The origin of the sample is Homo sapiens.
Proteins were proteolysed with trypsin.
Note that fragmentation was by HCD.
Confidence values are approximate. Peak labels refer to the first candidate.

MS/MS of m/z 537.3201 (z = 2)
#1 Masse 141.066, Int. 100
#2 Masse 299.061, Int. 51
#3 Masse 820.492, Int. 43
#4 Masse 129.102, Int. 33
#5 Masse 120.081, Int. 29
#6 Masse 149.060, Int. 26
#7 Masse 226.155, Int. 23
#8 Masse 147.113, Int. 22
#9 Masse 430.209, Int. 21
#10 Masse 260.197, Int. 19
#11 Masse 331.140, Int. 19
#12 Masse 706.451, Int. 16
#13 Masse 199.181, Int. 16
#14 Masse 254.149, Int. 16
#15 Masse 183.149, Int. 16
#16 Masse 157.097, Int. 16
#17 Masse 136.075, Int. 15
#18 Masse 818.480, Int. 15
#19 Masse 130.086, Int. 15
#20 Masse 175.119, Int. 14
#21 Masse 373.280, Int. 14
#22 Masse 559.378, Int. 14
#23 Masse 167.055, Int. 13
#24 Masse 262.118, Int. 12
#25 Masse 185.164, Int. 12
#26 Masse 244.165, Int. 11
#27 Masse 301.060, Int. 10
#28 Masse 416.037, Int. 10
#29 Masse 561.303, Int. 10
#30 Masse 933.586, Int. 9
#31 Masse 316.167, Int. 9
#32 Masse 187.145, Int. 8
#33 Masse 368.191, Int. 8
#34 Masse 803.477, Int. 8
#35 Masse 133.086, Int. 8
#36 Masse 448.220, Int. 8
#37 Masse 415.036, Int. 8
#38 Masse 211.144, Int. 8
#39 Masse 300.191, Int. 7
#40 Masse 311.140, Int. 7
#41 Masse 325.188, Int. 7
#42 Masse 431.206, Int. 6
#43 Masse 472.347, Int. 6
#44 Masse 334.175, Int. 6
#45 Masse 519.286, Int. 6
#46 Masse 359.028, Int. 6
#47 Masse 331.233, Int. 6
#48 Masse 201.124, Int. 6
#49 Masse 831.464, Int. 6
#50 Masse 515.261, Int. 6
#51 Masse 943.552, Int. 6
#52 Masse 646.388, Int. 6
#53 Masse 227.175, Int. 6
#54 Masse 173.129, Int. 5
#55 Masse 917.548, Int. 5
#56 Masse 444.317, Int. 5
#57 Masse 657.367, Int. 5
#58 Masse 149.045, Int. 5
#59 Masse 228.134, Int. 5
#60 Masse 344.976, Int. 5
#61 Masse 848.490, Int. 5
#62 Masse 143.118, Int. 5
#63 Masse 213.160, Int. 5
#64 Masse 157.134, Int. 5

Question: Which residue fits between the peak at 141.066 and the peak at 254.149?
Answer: The step is 113.083; leucine or isoleucine (L/I) has residue mass 113.084 and matches it.

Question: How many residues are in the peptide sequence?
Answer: Residues: 9.

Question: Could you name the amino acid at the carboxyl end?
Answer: Lysine, i.e. K.

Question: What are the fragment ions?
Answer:
mz,ion
147.11,y1 +K
260.20,y2 +L
373.28,y3 +I
472.35,y4 +V
559.38,y5 +S
706.45,y6 +F
820.49,y7 +N
141.07,b1 +[+43.0058]-P
254.15,b2 +I
368.19,b3 +N
515.26,b4 +F
129.10,y1-H2O
130.09,y1-NH3
226.16,a2
185.16,VI-CO internal
199.18,IL-CO internal
213.16,VI internal
227.18,IL internal
228.13,IN internal
262.12,NF internal
300.19,SVI internal
316.17,FSV-H2O internal
334.18,FSV internal
448.22,NFSV internal
120.08,imm F

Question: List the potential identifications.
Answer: [+43.0058]-PINFSVILK
Assignment confidence: 99%
Next best: none

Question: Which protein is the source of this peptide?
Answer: Nucleolar complex protein 2 homolog (NOC2L, Q9Y3T9), residues 499 to 507.